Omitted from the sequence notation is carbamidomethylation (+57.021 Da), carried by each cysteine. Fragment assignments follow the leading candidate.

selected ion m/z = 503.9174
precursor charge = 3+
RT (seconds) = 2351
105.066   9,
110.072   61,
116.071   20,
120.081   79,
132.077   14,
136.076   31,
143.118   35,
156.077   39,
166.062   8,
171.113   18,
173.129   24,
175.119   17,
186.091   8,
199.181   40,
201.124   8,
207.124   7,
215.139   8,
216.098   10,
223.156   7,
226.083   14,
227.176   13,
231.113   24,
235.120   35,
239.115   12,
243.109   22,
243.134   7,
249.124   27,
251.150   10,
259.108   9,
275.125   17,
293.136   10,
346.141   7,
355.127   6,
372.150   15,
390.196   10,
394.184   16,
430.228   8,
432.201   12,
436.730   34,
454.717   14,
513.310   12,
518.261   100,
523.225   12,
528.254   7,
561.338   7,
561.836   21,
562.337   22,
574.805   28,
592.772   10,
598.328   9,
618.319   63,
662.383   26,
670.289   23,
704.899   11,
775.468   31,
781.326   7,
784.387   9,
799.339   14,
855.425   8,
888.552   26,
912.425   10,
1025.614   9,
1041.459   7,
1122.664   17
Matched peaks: 156.077 y1; 293.136 y2; 394.184 y3; 523.225 y4; 670.289 y5; 799.339 y6; 912.425 y7; 1041.459 y8; 227.176 b2; 598.328 b5; 275.125 y2-H2O; 781.326 y6-H2O; 199.181 a2; 372.150 internal NQE; 110.072 imm H; 120.081 imm F
Call: LLNQELEFETHH [very strong]
Modified residues: none
Formula: C67H100N18O22
Theoretical neutral mass: 1508.7260 Da
Mass error: +2.9 ppm
Backbone bonds with an ion: 9 of 11
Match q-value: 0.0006
Precursor neutral mass: 1508.730 Da
Order not fixed by the main ion series: N3-Q4

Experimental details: Proteolysis was carried out with trypsin. Tandem mass spectra were obtained by HCD.